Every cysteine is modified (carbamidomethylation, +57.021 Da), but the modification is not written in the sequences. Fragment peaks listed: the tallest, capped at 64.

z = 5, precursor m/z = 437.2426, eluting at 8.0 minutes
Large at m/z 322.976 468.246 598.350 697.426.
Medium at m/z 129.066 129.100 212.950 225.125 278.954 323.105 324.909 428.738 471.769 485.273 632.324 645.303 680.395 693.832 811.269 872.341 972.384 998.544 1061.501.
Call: KIENLVVSDNQDGAQKPAKK
Confidence: 90%
Competing matches: n/a
PTMs: none
Molecular formula: C93H160N28O32
Theoretical neutral mass: 2181.1753 Da
Precursor mass error: +0.6 ppm
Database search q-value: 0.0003
Observed mass: 2181.177 Da
Residues the ladder does not order: K1-N4, V7-D9, N10-Q11, D12-K20
Annotated peaks: 598.35 -> b_5, 468.25 -> b_4-NH3, 697.43 -> b_6, 129.10 -> y_1-H2O, 471.77 -> y_9^2+, 485.27 -> b_4, 680.40 -> b_6-NH3, 129.07 -> int. GA, 998.54 -> b_9

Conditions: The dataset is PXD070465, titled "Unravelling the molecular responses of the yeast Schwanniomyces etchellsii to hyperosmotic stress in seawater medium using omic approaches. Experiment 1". Digestion protease: trypsin. MS instrument: TripleTOF 6600+.